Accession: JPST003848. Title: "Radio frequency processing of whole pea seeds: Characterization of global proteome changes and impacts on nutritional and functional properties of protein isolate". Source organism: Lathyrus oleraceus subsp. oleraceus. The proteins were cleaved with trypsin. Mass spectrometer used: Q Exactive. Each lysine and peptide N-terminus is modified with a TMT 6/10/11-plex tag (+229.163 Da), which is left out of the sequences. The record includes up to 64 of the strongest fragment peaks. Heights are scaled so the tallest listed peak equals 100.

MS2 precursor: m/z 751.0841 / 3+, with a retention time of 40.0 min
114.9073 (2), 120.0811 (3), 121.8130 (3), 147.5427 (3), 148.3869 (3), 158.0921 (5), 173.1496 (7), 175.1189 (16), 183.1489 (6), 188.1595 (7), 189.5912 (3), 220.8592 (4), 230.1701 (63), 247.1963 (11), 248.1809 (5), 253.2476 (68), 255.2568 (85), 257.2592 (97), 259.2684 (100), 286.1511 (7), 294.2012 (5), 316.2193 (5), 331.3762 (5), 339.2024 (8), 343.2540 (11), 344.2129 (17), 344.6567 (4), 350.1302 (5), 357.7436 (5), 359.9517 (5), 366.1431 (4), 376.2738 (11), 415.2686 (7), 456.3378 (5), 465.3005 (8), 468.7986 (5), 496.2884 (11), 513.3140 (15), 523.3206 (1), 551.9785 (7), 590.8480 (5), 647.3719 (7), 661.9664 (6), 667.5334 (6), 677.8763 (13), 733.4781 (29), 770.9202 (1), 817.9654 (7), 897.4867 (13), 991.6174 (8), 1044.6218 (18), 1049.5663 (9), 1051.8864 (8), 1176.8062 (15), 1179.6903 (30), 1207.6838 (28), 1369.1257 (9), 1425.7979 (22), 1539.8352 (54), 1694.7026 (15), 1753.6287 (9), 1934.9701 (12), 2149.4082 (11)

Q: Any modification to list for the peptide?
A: No, none to report.

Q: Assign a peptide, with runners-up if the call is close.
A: NQKQSYFANAQPLQR
Reliability: almost certain

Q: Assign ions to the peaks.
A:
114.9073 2 unassigned
120.0811 3 imm F
121.8130 3 unassigned
147.5427 3 unassigned
148.3869 3 unassigned
158.0921 5 y1-NH3
173.1496 7 unassigned
175.1189 16 y1
183.1489 6 unassigned
188.1595 7 unassigned
189.5912 3 unassigned
220.8592 4 unassigned
230.1701 63 whole tag
247.1963 11 unassigned
248.1809 5 unassigned
253.2476 68 unassigned
255.2568 85 unassigned
257.2592 97 unassigned
259.2684 100 unassigned
286.1511 7 y2-NH3
294.2012 5 unassigned
316.2193 5 a1
331.3762 5 unassigned
339.2024 8 int(QPL)
343.2540 11 unassigned
344.2129 17 b1
344.6567 4 unassigned
350.1302 5 unassigned
357.7436 5 unassigned
359.9517 5 unassigned
366.1431 4 unassigned
376.2738 11 unassigned
415.2686 7 b3^2
456.3378 5 unassigned
465.3005 8 unassigned
468.7986 5 unassigned
496.2884 11 y4-NH3
513.3140 15 y4
523.3206 1 unassigned
551.9785 7 unassigned
590.8480 5 unassigned
647.3719 7 unassigned
661.9664 6 unassigned
667.5334 6 unassigned
677.8763 13 b7^2
733.4781 29 unassigned
770.9202 1 unassigned
817.9654 7 unassigned
897.4867 13 y8
991.6174 8 unassigned
1044.6218 18 b5
1049.5663 9 unassigned
1051.8864 8 unassigned
1176.8062 15 unassigned
1179.6903 30 a6
1207.6838 28 b6
1369.1257 9 unassigned
1425.7979 22 b8
1539.8352 54 b9
1694.7026 15 unassigned
1753.6287 9 unassigned
1934.9701 12 unassigned
2149.4082 11 unassigned

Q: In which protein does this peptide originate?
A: Cupin type-1 domain-containing protein (KIW84_033460, A0A9D5B356, Pisum sativum), residues 446 to 460 (other genes whose proteins hold it: 6).

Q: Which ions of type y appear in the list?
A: y1, y4 and y8.

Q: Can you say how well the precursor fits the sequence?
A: Expected m/z 751.0831; deviation +1.3 ppm.

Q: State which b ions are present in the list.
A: b1, b3, b5, b6, b7, b8 and b9.